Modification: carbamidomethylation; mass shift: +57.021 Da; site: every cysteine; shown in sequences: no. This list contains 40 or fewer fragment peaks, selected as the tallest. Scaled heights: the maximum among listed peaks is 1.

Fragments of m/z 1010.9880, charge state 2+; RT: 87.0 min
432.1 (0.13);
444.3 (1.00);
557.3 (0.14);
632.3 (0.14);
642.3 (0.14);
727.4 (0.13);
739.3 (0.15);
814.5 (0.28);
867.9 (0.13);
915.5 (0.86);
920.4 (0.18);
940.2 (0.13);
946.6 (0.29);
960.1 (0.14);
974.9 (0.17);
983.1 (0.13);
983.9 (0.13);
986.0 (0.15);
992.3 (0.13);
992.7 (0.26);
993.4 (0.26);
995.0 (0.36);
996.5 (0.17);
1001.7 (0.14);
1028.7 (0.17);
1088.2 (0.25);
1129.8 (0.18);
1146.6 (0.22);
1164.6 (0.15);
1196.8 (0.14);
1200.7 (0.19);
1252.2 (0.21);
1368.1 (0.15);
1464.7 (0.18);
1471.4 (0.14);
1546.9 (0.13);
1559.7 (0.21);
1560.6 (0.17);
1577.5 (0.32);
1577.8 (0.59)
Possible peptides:
1) NCVTGCEATITSGLLPATR, 99%
Formula: C82H141N25O30S2 | Monoisotopic mass: 2019.9718 Da | Precursor mass error: -5.1 ppm | Matched intensity: 49% | Cleavages seen: 9 of 18 | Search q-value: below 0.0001 | Protein: Fibronectin type-III domain-containing protein (AB1Y20_008477, A0AB34ITZ6) | Measured neutral mass: 2019.961 Da | Residues the ladder does not order: N1-T4, G5-E7, G13-L14, P16-R19
Explained peaks:
444.3  y4
557.3  y5
727.4  y7
814.5  y8
915.5  y9
1028.7  y10
1129.8  y11
1200.7  y12
1546.9  y15
993.4  b9
1464.7  b14
1577.8  b15
1559.7  b15-H2O
1560.6  b15-H2O iso1

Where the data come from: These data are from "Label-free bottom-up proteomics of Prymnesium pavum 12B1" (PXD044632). Sample source (organism): Prymnesium parvum. Recorded for this sample: strain: 12B1; material: lyophilized cell pellet; extract: tryptic peptides (urea/SDS lysate). Proteolytic enzyme: trypsin. Run on Orbitrap Fusion, fragmented with CID. MS2 resolution: low (0.5 m/z tolerance).